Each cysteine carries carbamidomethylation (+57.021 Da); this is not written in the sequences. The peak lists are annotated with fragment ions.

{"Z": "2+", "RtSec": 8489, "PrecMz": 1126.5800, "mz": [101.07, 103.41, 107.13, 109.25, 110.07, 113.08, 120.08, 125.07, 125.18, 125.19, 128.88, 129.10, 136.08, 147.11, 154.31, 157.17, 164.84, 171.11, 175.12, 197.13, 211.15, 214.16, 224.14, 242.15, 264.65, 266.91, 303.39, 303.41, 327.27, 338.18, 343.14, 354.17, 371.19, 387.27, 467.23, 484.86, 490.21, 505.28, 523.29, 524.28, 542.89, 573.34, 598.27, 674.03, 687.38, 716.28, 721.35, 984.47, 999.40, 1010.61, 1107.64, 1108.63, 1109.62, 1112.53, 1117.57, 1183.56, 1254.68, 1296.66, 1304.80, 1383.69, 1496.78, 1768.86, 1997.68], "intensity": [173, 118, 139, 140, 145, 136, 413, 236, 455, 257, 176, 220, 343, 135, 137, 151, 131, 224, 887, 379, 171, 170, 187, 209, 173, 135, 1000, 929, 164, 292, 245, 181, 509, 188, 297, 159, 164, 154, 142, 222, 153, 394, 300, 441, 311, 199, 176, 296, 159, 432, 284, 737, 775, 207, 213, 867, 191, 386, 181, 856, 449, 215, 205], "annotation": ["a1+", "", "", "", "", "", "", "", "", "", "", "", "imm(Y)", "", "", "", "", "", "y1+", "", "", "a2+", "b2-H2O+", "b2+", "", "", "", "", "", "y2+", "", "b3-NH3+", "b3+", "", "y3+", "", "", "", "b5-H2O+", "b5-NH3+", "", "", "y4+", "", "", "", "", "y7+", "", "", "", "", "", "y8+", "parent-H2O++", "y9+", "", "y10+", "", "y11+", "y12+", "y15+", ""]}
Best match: QLELGSQLSLAQCLIMEYR, confident
Modified residues: only the fixed ones; Chemical formula: C97H162N26O31S2; Precursor mass error: +5.0 ppm; Intensity explained: 39%; Bond coverage: 13 of 18; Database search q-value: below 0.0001; Organism: Drosophila melanogaster; Precursor neutral mass: 2251.145 Da

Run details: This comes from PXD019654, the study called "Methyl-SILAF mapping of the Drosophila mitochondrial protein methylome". Source species: Drosophila melanogaster. Larvae grown on holidic food with light or isotope-labelled serine; total larval proteins reduced, alkylated, trypsin-digested, desalted on C18; LC-MS/MS on Q Exactive HF. The sample was digested using trypsin. The spectra were recorded with HCD fragmentation.